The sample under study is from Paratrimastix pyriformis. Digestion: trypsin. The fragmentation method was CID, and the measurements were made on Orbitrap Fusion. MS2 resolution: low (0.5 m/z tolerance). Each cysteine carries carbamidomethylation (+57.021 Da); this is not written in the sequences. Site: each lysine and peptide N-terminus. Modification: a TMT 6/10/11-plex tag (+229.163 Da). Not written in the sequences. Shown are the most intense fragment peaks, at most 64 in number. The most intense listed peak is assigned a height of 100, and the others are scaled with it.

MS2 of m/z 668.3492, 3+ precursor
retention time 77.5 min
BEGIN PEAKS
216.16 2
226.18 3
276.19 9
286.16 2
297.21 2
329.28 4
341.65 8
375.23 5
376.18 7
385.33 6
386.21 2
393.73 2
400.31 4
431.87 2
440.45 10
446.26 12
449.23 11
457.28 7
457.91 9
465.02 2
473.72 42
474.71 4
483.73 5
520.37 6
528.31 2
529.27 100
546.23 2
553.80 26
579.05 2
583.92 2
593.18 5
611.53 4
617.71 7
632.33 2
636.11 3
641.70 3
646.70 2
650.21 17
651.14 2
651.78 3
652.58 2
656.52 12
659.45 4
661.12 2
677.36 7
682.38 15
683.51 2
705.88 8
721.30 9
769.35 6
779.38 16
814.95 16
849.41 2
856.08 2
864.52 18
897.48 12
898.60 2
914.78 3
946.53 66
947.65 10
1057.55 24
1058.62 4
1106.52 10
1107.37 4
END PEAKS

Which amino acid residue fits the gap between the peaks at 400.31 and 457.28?
That is a gap of 56.97, so it matches glycine (G) (residue mass 57.02).

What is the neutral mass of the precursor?
2002.026 Da, i.e. (m/z − 1.00728) × 3.

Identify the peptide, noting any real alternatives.
VAGPQSQCPQAGFAVTR
Confidence: near certain

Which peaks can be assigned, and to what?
{"276.19": "y(2)", "329.28": "b(1)", "341.65": "b(5)^2", "375.23": "y(3)", "400.31": "b(2)", "446.26": "y(4)", "449.23": "b(7)^2", "457.28": "b(3)", "473.72": "y(9)^2", "520.37": "b(8)-H2O^2", "529.27": "b(8)^2", "553.80": "y(10)^2", "593.18": "y(5)", "617.71": "y(11)^2", "632.33": "y(6)-H2O", "650.21": "y(6)", "651.14": "y(6) 13C", "677.36": "b(11)^2", "682.38": "b(5)", "683.51": "b(5) 13C", "705.88": "b(12)^2", "721.30": "y(7)", "769.35": "b(6)", "779.38": "b(13)^2", "814.95": "b(14)^2", "849.41": "y(8)", "864.52": "b(15)^2", "897.48": "b(7)", "898.60": "b(7) 13C", "946.53": "y(9)", "947.65": "y(9) 13C", "1057.55": "b(8)", "1058.62": "b(8) 13C", "1106.52": "y(10)", "1107.37": "y(10) 13C"}

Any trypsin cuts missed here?
No site was missed.

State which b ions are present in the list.
b1, b2, b3, b5, b6, b7, b8, b11, b12, b13, b14 and b15.

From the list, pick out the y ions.
y2, y3, y4, y5, y6, y7, y8, y9, y10 and y11.

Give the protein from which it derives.
T-complex protein 1 subunit gamma (PAPYR_254, A0ABQ8UV95), residues 185 to 201.